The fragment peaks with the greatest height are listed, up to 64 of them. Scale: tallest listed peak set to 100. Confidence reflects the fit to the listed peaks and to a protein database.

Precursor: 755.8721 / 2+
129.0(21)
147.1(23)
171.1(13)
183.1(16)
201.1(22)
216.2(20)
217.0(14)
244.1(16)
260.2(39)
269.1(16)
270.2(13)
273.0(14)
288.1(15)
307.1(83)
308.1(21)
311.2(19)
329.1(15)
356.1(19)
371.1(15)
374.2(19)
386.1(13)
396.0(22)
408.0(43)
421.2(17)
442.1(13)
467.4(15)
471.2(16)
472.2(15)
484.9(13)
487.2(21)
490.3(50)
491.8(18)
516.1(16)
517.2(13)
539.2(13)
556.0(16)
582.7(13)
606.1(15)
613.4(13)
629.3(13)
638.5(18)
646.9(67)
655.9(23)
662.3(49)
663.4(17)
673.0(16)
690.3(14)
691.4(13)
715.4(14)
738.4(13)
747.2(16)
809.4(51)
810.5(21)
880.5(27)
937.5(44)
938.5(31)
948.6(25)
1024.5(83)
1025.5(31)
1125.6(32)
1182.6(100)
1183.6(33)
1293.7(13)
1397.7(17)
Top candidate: ISQGTSGAFGDTELK
How sure: very high, 99%
Mods: none
Elemental formula: C64H103N17O25
Precursor mass error: -1.0 ppm
Intensity explained: 55%
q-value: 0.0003
Protein's organism: Ruminiclostridium cellulolyticum
Fragment assignments: 147.1 -> y1 | 183.1 -> b2-H2O | 201.1 -> b2 | 260.2 -> y2 | 311.2 -> b3-H2O | 329.1 -> b3 | 386.1 -> b4 | 487.2 -> b5 | 490.3 -> y4 | 613.4 -> b7-H2O | 646.9 -> y13-H2O++ | 655.9 -> y13++ | 662.3 -> y6 | 663.4 -> y6 M+1 | 809.4 -> y7 | 810.5 -> y7 M+1 | 880.5 -> y8 | 937.5 -> y9 | 938.5 -> y9 M+1 | 1024.5 -> y10 | 1025.5 -> y10 M+1 | 1125.6 -> y11 | 1182.6 -> y12 | 1183.6 -> y12 M+1 | 1397.7 -> y14

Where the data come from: A four-species synthetic wetland community (cellulolytic fermenter, sulfate reducer, hydrogenotrophic and acetoclastic methanogens) was grown on cellulose for 7 days, with or without daily sulfate addition, to study cross-feeding and the response to sulfate intrusion. Digestion protease: trypsin. Spectra were recorded on LTQ Orbitrap Elite using HCD fragmentation. The fragment scans are low resolution (about ±0.5 m/z).